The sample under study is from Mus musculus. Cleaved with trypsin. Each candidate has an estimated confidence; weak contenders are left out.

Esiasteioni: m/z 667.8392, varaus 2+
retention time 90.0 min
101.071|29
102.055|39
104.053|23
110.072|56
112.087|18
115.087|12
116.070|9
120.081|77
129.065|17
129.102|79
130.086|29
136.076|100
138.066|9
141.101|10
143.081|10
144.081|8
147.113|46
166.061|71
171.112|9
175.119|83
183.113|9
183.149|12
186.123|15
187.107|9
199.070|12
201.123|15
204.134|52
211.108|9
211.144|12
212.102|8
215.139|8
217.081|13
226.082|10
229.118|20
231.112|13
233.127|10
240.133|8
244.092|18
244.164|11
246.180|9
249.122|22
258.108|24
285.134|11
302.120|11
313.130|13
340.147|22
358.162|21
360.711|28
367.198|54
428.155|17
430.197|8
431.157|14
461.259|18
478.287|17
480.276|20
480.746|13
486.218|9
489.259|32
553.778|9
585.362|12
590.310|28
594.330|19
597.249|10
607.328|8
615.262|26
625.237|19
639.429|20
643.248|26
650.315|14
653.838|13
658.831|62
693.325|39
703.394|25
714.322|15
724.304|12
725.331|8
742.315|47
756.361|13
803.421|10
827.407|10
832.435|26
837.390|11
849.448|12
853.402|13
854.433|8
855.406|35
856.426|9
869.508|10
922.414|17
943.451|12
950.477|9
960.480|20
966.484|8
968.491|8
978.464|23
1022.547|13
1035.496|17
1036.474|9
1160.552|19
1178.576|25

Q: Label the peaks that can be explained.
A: y1 = 147.11, y2 = 204.13, y3 = 367.20, y9 = 1022.55, b1 = 166.06, b2 = 313.13, b3 = 428.16, b5 = 643.25, b6 = 742.32, b7 = 855.41, b8 = 968.49, y1-H2O = 129.10, y1-NH3 = 130.09, y2-H2O = 186.12, y2-NH3 = 187.11, b5-H2O = 625.24, b6-H2O = 724.30, b7-H2O = 837.39, b8-H2O = 950.48, a1 = 138.07, a2 = 285.13, a6 = 714.32, a7 = 827.41, p-H2O^2 = 658.83, immonium Q = 101.07, immonium H = 110.07, immonium F = 120.08, immonium Y = 136.08

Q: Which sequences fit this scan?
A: [+27.9949]-HFDSQVIIYGK (0.85)

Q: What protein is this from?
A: Phosphatidylinositol-3-phosphatase SAC1 (Sacm1l, Q9EP69), residues 291 to 301.

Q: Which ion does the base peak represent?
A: m/z 136.076 = immonium Y; the immonium ion of tyrosine.

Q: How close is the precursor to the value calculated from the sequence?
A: The m/z calculates to 667.8406, so the error is -2.1 ppm.

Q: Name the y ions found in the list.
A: y1, y2, y3 and y9.